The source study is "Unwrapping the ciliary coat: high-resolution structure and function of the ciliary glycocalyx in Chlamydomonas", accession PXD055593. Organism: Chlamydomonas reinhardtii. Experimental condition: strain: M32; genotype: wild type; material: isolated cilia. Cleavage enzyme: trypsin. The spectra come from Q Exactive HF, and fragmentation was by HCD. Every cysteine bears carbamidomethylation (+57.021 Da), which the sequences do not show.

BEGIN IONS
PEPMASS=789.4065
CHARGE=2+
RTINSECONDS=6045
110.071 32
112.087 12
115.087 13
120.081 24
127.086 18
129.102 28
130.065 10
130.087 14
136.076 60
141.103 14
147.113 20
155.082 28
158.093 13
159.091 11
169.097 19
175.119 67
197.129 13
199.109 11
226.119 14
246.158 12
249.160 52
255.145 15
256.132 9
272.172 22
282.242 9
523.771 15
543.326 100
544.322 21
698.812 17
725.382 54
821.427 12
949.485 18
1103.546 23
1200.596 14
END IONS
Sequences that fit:
#1 LYTPGPGAYDPVATR, secure, 99%
Modified residues: none
Monoisotopic mass: 1576.7886 Da
Cleavages seen: 7 of 14
Source protein: Uncharacterized protein (CHLRE_12g555378v5, A0A2K3D742)
Residues: 627-641
Taxon: Chlamydomonas reinhardtii
Peaks accounted for:
y1	175.12
y5	543.33
y7	821.43
y9	949.49
y10^2	523.77
y11	1103.55
y12	1200.60
y1-NH3	158.09
a2	249.16
int(PG-CO)	127.09
int(PG)	155.08
int(PV)	197.13
int(TP)	199.11
int(PGA)	226.12
int(TPG)	256.13
imm R-NH3	112.09
imm Y	136.08